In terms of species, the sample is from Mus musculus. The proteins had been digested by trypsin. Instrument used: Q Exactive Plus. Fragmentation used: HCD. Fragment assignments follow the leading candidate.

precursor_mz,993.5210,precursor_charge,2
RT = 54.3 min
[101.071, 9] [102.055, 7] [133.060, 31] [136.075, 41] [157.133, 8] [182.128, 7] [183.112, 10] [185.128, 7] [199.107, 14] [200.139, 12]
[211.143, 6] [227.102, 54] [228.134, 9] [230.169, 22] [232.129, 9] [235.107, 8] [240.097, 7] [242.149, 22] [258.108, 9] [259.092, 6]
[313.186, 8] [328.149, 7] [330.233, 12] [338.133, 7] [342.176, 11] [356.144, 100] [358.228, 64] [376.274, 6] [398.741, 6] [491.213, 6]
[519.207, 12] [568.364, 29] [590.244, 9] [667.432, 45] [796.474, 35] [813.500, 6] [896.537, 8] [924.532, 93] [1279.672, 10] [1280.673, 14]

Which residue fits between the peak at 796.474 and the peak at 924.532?
Observed 128.058, residue mass 128.059, matched to glutamine (Q).

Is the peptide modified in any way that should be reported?
Yes, as follows: a TMT 6/10/11-plex tag on the N-terminus.

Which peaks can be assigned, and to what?
| m/z | ion |
|---|---|
| 133.060 | y1 +N |
| 232.129 | y2 +V |
| 358.228 | b1 +[TMT6plex]-Q |
| 568.364 | b3 +PL |
| 667.432 | b4 +V |
| 796.474 | b5 +E |
| 924.532 | b6 +Q |
| 1279.672 | b9 +PEE |
| 342.176 | y3-H2O |
| 330.233 | a1 |
| 896.537 | a6 |
| 157.133 | int. AL-CO |
| 185.128 | int. AL |
| 199.107 | int. PE-CO |
| 200.139 | int. QV-CO |
| 211.143 | int. PL |
| 227.102 | int. PE |
| 228.134 | int. QV |
| 235.107 | int. YA |
| 240.097 | int. EQ-H2O |
| 242.149 | int. LQ |
| 258.108 | int. EQ |
| 259.092 | int. EE |
| 313.186 | int. ALQ |
| 338.133 | int. PEE-H2O |
| 356.144 | int. PEE |
| 519.207 | int. PEEY |
| 590.244 | int. PEEYA |
| 101.071 | immonium Q |
| 102.055 | immonium E |
| 136.075 | immonium Y |
| 230.169 | tag ion |
| 1280.673 | b9 iso1 |

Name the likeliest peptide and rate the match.
  [TMT6plex]-QPLVEQPEEYALQVN, probability 0.99

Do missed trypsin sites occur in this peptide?
Missed cleavages: none.